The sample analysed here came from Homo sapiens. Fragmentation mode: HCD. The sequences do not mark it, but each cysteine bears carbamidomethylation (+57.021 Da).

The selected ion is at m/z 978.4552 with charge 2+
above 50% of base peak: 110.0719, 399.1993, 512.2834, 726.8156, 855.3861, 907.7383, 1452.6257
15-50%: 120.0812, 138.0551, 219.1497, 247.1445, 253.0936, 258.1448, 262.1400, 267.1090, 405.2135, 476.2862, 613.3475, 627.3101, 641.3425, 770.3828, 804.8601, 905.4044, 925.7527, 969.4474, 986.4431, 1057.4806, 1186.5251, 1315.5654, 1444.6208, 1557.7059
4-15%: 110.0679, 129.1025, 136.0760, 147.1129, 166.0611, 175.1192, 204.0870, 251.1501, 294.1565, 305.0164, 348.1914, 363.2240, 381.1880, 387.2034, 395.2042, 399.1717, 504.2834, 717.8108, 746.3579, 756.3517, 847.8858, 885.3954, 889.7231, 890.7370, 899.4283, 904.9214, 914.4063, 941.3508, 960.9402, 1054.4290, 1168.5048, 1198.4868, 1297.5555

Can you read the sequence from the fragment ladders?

Precursor (2+) at m/z 978.4552: neutral mass 1954.896 Da.

The y series goes from the C-terminus, and its starting value is water plus a proton (19.018):
y1 147.1129: +128.0951 = K
y2 262.1400: +115.0271 = D
y3 399.1993: +137.0593 = H
y4 512.2834: +113.0841 = L/I
y5 627.3101: +115.0267 = D
y6 756.3517: +129.0416 = E
y7 885.3954: +129.0437 = E
y8 986.4431: +101.0477 = T
y9 1057.4806: +71.0375 = A
y10 1186.5251: +129.0445 = E
y11 1315.5654: +129.0403 = E
y12 1452.6257: +137.0603 = H
What is left from the last y ion to MH+: 503.28 = a gap, not read here

Take a proton (1.007) as the start and read the b series from the N-terminus:
b2 247.1445: +246.1372 = a gap, perhaps F + V
b3 348.1914: +101.0469 = T
b4 405.2135: +57.0221 = G
b5 504.2834: +99.0699 = V
b6 641.3425: +137.0591 = H
b7 770.3828: +129.0403 = E
b8 899.4283: +129.0455 = E
b? 1444.6208: +545.1925 = a gap, not read here
b? 1557.7059: +113.0851 = L/I
The gap from the last b ion to the whole peptide (MH+, less water) is 380.19, which corresponds to a gap, not read here

Combined: <246.1372>TGVHEEATEEDLHDK. These steps give only the mass of each gap. I and L are not distinguished.

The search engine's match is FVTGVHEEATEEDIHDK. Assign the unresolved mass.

FV accounts for the 246.1372 gap (calc. 246.137).
The whole peptide comes to 1954.891 Da, against 1954.896 measured.

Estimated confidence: very high, 99%
Peak identities:
* 110.0719 = imm H
* 120.0812 = imm F
* 129.1025 = y1-H2O
* 147.1129 = y1
* 219.1497 = a2
* 247.1445 = b2
* 251.1501 = IH internal
* 253.0936 = HD internal
* 258.1448 = VTG internal
* 262.1400 = y2
* 267.1090 = HE internal
* 294.1565 = GVH internal
* 348.1914 = b3
* 381.1880 = y3-H2O
* 387.2034 = b4-H2O
* 395.2042 = TGVH internal
* 399.1993 = y3
* 405.2135 = b4
* 476.2862 = a5
* 504.2834 = b5
* 512.2834 = y4
* 613.3475 = a6
* 627.3101 = y5
* 641.3425 = b6
* 717.8108 = y12-H2O++
* 726.8156 = y12++
* 756.3517 = y6
* 770.3828 = b7
* 804.8601 = y14++
* 847.8858 = b15++
* 855.3861 = y15++
* 885.3954 = y7
* 899.4283 = b8
* 904.9214 = y16++
* 905.4044 = b16++
* 969.4474 = p-H2O++
* 986.4431 = y8
* 1057.4806 = y9
* 1168.5048 = y10-H2O
* 1186.5251 = y10
* 1297.5555 = y11-H2O
* 1315.5654 = y11
* 1444.6208 = b13
* 1452.6257 = y12
* 1557.7059 = b14